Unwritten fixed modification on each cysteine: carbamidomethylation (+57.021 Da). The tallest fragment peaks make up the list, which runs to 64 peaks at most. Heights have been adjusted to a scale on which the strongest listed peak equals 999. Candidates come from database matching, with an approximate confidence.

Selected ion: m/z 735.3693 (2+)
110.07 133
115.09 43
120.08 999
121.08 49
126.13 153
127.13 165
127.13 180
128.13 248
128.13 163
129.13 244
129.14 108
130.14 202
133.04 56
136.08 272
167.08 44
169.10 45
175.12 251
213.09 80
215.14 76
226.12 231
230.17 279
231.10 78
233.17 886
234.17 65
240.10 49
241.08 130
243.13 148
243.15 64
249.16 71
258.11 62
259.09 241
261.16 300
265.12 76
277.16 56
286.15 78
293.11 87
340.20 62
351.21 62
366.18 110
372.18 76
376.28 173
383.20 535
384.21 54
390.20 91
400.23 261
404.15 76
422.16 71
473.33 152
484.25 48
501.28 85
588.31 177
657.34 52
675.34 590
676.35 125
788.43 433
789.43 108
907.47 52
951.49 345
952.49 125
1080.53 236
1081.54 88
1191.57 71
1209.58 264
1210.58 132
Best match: FLEEYLSSTPQR
Confidence: fairly high
Not ruled out: ELM(ox)ERLT(ph)QLIK - very low
Mass error: +2.9 ppm
Interpreted peaks, assuming the first: 175.12 is y1 +R, 400.23 is y3 +PQ, 588.31 is y5 +ST, 675.34 is y6 +S, 788.43 is y7 +L, 951.49 is y8 +Y, 1080.53 is y9 +E, 1209.58 is y10 +E, 261.16 is b2 +FL, 390.20 is b3 +E, 286.15 is y2-NH3, 383.20 is y3-NH3, 484.25 is y4-NH3, 657.34 is y6-H2O, 1191.57 is y10-H2O, 243.13 is b2-H2O, 372.18 is b3-H2O, 233.17 is a2, 501.28 is y4 or b4-H2O, 136.08 is immonium Y, 384.21 is y3-NH3 iso1, 676.35 is y6 iso1, 789.43 is y7 iso1, 952.49 is y8 iso1, 1081.54 is y9 iso1, 1210.58 is y10 iso1

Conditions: The analysed material came from Mus musculus. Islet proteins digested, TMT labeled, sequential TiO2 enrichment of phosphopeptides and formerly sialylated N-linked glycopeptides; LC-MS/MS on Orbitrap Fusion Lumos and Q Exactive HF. The sample: strain: C57BL/6J; material: pancreatic islets. Low-resolution MS/MS; allow 0.5 m/z on fragment masses.